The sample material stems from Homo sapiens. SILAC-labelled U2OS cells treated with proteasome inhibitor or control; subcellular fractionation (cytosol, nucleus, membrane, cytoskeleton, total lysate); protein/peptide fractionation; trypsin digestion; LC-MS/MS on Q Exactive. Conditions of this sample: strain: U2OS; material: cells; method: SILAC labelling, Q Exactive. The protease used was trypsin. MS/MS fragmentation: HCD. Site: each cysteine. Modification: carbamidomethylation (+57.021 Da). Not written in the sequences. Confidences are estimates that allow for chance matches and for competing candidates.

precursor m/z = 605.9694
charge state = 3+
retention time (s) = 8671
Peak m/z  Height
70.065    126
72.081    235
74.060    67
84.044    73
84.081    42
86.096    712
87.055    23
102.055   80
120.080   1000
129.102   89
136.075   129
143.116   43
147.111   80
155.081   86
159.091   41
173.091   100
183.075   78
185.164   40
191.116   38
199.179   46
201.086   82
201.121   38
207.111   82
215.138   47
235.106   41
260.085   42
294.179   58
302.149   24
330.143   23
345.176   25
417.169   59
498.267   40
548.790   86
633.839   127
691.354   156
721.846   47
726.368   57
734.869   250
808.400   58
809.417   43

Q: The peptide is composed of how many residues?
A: 16 residues.

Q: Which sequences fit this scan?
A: EAFSDGITSVKNSWFK, probability 0.99

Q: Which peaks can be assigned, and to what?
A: 72.081 immonium V | 74.060 y1²⁺ | 84.044 immonium E-H2O | 84.081 immonium K-NH3 | 86.096 immonium L/I | 87.055 immonium N | 102.055 a1 | 120.080 immonium F | 129.102 y1-H2O | 147.111 y1 | 159.091 immonium W | 173.091 a2 | 183.075 b2-H2O | 201.086 b2 | 207.111 int(FS-CO) | 215.138 int(IT) | 235.106 int(FS) | 260.085 int(SDG) | 294.179 y2 | 330.143 b3-H2O | 417.169 b4-H2O | 498.267 y8²⁺ | 548.790 y9²⁺ | 633.839 y11²⁺ | 691.354 y12²⁺ | 726.368 y13-NH3²⁺ | 734.869 y13²⁺ | 808.400 y14²⁺ | 809.417 y6

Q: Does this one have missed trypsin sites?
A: 1 missed, following K11.

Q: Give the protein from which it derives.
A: Asparagine synthetase [glutamine-hydrolyzing] (ASNS, P08243), residues 468 to 483.

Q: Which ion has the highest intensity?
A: The peak at m/z 120.080 is the ion immonium F, which here means the immonium ion of phenylalanine.

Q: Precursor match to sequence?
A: Theoretical m/z = 605.9686, thus error = +1.4 ppm.